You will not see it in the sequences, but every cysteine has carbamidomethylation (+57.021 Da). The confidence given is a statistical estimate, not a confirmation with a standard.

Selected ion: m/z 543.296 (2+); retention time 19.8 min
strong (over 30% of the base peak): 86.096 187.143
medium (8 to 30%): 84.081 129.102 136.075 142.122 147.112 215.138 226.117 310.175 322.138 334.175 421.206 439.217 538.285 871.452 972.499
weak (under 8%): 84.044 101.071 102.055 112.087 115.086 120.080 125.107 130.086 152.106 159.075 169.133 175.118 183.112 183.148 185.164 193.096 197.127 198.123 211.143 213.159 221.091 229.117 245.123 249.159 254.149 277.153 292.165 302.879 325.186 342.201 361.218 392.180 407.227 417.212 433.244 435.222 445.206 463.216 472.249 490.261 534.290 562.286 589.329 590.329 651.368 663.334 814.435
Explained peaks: [(147.112, "y1"), (310.175, "y2"), (439.217, "y3"), (538.285, "y4"), (651.368, "y5"), (814.435, "y6"), (871.452, "y7"), (972.499, "y8"), (215.138, "b2"), (435.222, "b4"), (129.102, "y1-H2O"), (130.086, "y1-NH3"), (292.165, "y2-H2O"), (421.206, "y3-H2O"), (197.127, "b2-H2O"), (254.149, "b3-H2O"), (417.212, "b4-H2O"), (187.143, "a2"), (407.227, "a4"), (534.290, "prec-H2O 2+"), (159.075, "int TG"), (185.164, "int IV-CO"), (193.096, "int GY-CO"), (213.159, "int IV"), (221.091, "int GY"), (229.117, "int VE"), (249.159, "int YI-CO"), (277.153, "int YI"), (322.138, "int TGY"), (334.175, "int GYI"), (342.201, "int IVE"), (392.180, "int VEY"), (433.244, "int GYIV"), (84.044, "Imm-E-H2O"), (84.081, "Imm-K-NH3"), (86.096, "Imm-L/I"), (102.055, "Imm-E"), (136.075, "Imm-Y")]
Top hit: ITGYIVEYK
ID confidence: 0.99
Modifications: none
Chemical formula: C52H80N10O15
Monoisotopic mass: 1084.5805 Da
Cleavages seen: 8 of 8
Precursor neutral mass: 1084.577 Da
Order not fixed by the main ion series: none

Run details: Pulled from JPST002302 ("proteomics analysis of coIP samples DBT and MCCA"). The sample was prepared from Mus musculus. Sample conditions: genotype: wild type; treatment: anti-DBT antibody pull-down. The proteins were cleaved with trypsin. The mass spectrometer used was Q Exactive, with HCD as the fragmentation method.